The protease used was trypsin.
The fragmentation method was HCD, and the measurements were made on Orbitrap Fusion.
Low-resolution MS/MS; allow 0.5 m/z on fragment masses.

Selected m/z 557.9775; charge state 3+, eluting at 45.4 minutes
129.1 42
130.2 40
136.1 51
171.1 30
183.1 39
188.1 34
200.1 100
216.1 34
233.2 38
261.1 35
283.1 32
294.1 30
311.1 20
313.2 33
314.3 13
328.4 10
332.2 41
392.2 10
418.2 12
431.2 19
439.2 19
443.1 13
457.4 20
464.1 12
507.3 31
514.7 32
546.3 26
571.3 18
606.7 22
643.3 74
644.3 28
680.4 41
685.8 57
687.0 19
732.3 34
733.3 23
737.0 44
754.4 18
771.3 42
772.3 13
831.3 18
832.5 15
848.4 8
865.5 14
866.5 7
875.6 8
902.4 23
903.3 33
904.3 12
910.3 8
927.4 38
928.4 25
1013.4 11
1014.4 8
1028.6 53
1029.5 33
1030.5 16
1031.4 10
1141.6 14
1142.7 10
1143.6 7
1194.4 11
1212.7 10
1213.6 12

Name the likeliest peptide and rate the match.
AQLFALTGVQPDRQK
Estimated confidence: very strong, 99%

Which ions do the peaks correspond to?
431.2 [y(3)]; 216.1 [y(3)++]; 546.3 [y(4)]; 643.3 [y(5)]; 771.3 [y(6)]; 927.4 [y(8)]; 464.1 [y(8)++]; 1028.6 [y(9)]; 514.7 [y(9)++]; 1141.6 [y(10)]; 571.3 [y(10)++]; 1212.7 [y(11)]; 606.7 [y(11)++]; 680.4 [y(12)++]; 737.0 [y(13)++]; 200.1 [b(2)]; 313.2 [b(3)]; 129.1 [y(1)-H2O]; 183.1 [b(2)-NH3]; 754.4 [y(6)-NH3 or b(14)-H2O++]; 772.3 [y(6) M+1]; 928.4 [y(8) M+1]; 1142.7 [y(10) M+1]

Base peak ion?
The peak at m/z 200.1 is b(2): the first 2 residues (AQ), charge 1+.